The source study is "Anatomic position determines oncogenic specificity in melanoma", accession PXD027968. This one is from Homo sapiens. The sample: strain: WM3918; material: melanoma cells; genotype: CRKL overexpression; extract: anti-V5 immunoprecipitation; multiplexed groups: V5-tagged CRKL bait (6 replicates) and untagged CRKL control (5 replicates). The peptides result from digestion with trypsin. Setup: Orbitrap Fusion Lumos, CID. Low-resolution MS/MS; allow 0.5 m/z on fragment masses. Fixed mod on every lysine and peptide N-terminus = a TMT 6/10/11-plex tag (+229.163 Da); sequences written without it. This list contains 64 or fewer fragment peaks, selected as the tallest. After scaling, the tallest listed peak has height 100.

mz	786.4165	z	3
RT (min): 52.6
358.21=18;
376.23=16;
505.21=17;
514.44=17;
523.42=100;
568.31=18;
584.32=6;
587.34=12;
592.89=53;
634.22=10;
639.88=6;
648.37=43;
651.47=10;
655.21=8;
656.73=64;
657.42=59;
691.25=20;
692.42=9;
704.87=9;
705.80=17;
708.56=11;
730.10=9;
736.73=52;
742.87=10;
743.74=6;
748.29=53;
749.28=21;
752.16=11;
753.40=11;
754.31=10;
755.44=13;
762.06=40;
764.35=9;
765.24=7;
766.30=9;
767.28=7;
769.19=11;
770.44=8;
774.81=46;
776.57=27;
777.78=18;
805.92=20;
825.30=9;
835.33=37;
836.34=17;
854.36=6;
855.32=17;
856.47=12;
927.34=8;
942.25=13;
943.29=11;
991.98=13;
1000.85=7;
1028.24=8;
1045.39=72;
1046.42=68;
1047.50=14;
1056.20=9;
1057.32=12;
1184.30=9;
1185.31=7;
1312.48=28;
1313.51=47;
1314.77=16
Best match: QPLSEASNQQPLSGGEEK
Assignment confidence: 0.99
Theoretical neutral mass: 2356.2276 Da
Error: +0.0 ppm
Matched intensity: 52%
Backbone bonds with an ion: 15 of 17
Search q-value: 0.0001
From protein: Anillin (ANLN, Q9NQW6)
Position in protein: 42-59
Taxon: Homo sapiens
Stretches of unproven order: P2-L3, E5-A6
Labelled peaks: 358.21: b(1) or y(1)-H2O | 376.23: y(1) | 505.21: y(2) | 523.42: y(8)²⁺ | 568.31: b(3) | 587.34: y(9)²⁺ | 592.89: b(9)²⁺ | 634.22: y(3) | 651.47: y(10)²⁺ | 655.21: b(4) | 656.73: b(10)²⁺ | 691.25: y(4) | 692.42: y(4) iso1 | 705.80: b(11)²⁺ | 708.56: y(11)²⁺ | 742.87: y(12)-H2O²⁺ | 748.29: y(5) | 749.28: y(5) iso1 | 762.06: b(12)²⁺ | 766.30: b(5)-H2O | 835.33: y(6) | 836.34: y(6) iso1 | 855.32: b(6) | 927.34: b(16)²⁺ | 1000.85: y(17)²⁺ | 1045.39: y(8) | 1312.48: b(10)